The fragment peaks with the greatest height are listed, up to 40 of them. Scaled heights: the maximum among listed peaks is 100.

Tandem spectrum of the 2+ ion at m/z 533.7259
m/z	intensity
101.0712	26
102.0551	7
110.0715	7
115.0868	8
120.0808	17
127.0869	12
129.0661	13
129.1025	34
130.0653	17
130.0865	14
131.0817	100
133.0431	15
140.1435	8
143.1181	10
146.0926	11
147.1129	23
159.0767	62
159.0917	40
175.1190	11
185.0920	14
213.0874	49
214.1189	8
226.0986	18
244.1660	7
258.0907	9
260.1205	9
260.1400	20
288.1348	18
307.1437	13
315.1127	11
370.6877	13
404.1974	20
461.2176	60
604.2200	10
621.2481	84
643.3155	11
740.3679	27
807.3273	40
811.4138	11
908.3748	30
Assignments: 129.1025 y1-H2O, 130.0865 y1-NH3, 131.0817 a2, 133.0431 imm(C(cam)), 147.1129 y1, 159.0767 b2, 159.0917 imm(W), 258.0907 PC[Carbamidomethyl] internal, 260.1205 b3, 260.1400 TW-CO internal, 288.1348 TW internal, 307.1437 y2, 315.1127 C[Carbamidomethyl]GP internal, 404.1974 y3, 461.2176 y4, 604.2200 y5-NH3, 621.2481 y5, 807.3273 y6, 908.3748 y7
Rank 1: SATWC[Carbamidomethyl]GPC[Carbamidomethyl]K - confident
Elemental formula: C44H67N13O14S2
Calculated mass: 1065.4372 Da
Precursor error: +0.1 ppm
Explained intensity: 67%
Bond coverage: 7 of 8
From protein: Thioredoxin (TXN, P10599)
Position in protein: 28-36
Organism: Homo sapiens
Cleavage: one end was not made by the enzyme
Order not fixed by the main ion series: S1-A2

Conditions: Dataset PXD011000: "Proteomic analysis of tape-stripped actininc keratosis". The biological material was derived from Homo sapiens. Sample details: material: skin stratum corneum (tape strip); clinical group: actinic keratosis lesion. Proteins were proteolysed with trypsin. These are HCD spectra acquired on Q Exactive.